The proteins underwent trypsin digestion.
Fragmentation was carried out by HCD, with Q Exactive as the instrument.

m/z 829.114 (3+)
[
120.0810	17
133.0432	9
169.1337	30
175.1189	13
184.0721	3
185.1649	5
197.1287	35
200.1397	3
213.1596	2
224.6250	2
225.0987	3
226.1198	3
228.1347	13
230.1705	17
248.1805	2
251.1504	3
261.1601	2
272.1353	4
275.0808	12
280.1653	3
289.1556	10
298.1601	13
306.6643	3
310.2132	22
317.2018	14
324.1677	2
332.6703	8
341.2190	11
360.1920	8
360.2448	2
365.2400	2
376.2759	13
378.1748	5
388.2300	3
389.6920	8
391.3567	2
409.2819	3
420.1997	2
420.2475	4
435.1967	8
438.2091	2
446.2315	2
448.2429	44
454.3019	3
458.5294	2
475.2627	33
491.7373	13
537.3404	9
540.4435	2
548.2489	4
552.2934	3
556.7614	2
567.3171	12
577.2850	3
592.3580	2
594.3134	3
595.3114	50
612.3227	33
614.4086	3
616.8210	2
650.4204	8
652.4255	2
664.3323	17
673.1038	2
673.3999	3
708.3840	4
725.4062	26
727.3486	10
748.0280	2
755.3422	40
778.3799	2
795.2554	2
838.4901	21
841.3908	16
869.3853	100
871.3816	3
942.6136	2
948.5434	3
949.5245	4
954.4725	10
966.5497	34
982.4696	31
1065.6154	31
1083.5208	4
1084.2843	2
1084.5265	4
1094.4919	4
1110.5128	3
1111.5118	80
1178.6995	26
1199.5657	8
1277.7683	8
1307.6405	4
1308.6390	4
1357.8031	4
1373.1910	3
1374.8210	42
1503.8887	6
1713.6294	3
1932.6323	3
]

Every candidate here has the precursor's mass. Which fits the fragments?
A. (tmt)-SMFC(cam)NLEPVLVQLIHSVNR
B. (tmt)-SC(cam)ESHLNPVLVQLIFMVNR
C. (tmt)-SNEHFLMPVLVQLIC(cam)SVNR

A fits best. Matched b and y fragment ions: 20 for A, 3 for B and 4 for C.

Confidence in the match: 0.99
Fragment annotation: 869.3853 [b5] | 1111.5118 [b7] | 595.3114 [b3] | 448.2429 [b2] | 1374.8210 [y12] | 755.3422 [b4] | 197.1287 [int. PV] | 966.5497 [y8] | 475.2627 [y4] | 612.3227 [y5] | 1065.6154 [y9] | 982.4696 [b6] | 169.1337 [int. PV-CO] | 1178.6995 [y10] | 725.4062 [y6] | 310.2132 [int. PVL] | 838.4901 [y7] | 120.0810 [imm F] | 230.1705 [whole tag] | 841.3908 [a5] | 317.2018 [b1] | 175.1189 [y1] | 228.1347 [int. NL] | 275.0808 [int. C(cam)N] | 567.3171 [a3] | 341.2190 [int. LVQ] | 954.4725 [a6] | 727.3486 [a4] | 133.0432 [imm C(cam)] | 537.3404 [int. PVLVQ] | 1277.7683 [y11] | 650.4204 [int. PVLVQL] | 185.1649 [int. VL-CO] | 1094.4919 [b7-NH3] | 272.1353 [y2-NH3] | 949.5245 [y8-NH3] | 1357.8031 [y12-NH3] | 1308.6390 [b9 isotope] | 1307.6405 [b9] | 1084.5265 [a7 isotope] | 708.3840 [y6-NH3] | 1083.5208 [a7] | 420.2475 [a2] | 306.6643 [y5(2+)] | 594.3134 [y5-H2O] | 251.1504 [int. IH] | 388.2300 [y3] | 454.3019 [int. LVQL] | 409.2819 [int. PVLV] | 948.5434 [y8-H2O] | 225.0987 [int. HS] | 200.1397 [int. NL-CO] | 324.1677 [int. HSV] | 213.1596 [int. VL] | 438.2091 [int. HSVN]